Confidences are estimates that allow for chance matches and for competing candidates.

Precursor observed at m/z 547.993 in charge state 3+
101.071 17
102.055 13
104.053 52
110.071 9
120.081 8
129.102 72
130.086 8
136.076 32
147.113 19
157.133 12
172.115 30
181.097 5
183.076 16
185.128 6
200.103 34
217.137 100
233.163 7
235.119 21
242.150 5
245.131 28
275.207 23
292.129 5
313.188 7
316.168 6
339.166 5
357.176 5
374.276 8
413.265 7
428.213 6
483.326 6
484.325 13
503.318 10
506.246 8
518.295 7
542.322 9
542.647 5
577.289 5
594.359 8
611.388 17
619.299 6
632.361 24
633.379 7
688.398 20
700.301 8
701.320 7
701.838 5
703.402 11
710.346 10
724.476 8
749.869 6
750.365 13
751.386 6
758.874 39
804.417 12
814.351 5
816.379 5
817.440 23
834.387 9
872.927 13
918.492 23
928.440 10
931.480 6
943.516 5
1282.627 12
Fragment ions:
101.07: imm(Q)
102.06: imm(E)
129.10: y1-H2O
130.09: y1-NH3
147.11: y1
233.16: b4-H2O++
275.21: y2
413.27: b7++
483.33: b4
518.30: y4
542.32: parent-NH3+++
594.36: b5-NH3
611.39: b5
688.40: y6
724.48: b6
817.44: y7
918.49: y8
First choice: KLIQQITEGIQDKK [90%]
Monoisotopic mass: 1640.9461 Da | Matched intensity: 30% | From protein: Ribosomal silencing factor RsfS (rsfS, A0A139LDI5) | Location: 6-19 | Residues the ladder does not order: K1-Q4, G9-I10, Q11-D12
Further peaks fit a co-eluting peptide: MLAQLDPHSTYNNAEEVKK, charge 4, m/z 547.77; its peaks: b2 245.13, b3 316.17, y3 374.28, y4 503.32, y5 632.36, y6 703.40, y8 931.48, y11 1282.63

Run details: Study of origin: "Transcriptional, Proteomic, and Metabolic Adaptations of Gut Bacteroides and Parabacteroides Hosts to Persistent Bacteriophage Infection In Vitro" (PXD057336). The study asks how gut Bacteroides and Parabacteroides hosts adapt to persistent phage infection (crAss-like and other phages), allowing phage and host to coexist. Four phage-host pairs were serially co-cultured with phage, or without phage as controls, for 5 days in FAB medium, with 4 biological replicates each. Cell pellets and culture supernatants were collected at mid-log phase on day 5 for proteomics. Protease for the digest: trypsin. Measured on Orbitrap Exploris 480 (HCD).